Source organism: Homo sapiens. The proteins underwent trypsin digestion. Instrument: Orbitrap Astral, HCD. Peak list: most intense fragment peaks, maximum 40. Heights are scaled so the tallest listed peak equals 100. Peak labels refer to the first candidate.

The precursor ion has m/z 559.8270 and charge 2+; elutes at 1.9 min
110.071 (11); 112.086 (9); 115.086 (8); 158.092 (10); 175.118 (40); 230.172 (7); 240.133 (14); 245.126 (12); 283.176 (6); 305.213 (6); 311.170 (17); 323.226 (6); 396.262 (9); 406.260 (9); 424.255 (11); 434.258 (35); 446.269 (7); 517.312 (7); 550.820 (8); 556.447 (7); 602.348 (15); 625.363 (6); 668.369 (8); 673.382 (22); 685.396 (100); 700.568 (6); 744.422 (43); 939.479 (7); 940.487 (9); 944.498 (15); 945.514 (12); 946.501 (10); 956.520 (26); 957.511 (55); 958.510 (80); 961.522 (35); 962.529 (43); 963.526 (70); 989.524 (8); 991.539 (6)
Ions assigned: imm(R-NH3) = 112.09, y(1)-NH3 = 158.09, y(1) = 175.12, internal PAA = 240.13, y(2)-NH3 = 245.13, whole tag = 305.21, internal PAAA = 311.17, a(1) = 406.26, internal PAAAI = 424.26, b(1) = 434.26, y(4) = 446.27, y(5) = 517.31, parent-H2O²⁺ = 550.82, b(3) = 602.35, y(7)-NH3 = 668.37, b(4) = 673.38, y(7) = 685.40, b(5) = 744.42
Likeliest peptide: (tmtpro)-EPAAAISR [secure, 99%]
Molecular formula: C42[13C]7H84N12[15N]2O15
Calculated monoisotopic mass: 1117.6416 Da
Mass error: -1.9 ppm
Intensity explained: 46%
Bond coverage: 5 of 7
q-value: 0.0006
Protein match: Drebrin-like protein (DBNL, Q9UJU6)
Taxon: Homo sapiens
Observed mass: 1117.639 Da
Stretches of unproven order: P2-A3, I6-S7